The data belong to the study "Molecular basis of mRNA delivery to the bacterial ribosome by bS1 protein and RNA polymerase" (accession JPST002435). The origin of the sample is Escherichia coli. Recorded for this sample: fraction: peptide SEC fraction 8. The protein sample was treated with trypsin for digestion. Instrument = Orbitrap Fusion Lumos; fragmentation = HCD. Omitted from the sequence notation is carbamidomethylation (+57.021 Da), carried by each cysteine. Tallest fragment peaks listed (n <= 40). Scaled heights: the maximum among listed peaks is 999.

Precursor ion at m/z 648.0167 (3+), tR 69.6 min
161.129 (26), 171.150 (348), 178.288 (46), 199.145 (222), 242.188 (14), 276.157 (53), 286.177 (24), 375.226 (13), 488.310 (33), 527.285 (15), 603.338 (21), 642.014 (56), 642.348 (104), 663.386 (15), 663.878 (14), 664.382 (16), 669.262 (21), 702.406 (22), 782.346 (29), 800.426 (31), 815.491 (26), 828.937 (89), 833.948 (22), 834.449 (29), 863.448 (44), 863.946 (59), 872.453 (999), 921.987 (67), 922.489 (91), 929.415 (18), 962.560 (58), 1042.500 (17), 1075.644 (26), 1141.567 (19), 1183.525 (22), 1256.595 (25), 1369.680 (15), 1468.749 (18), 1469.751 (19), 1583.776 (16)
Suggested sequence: no peptide assigned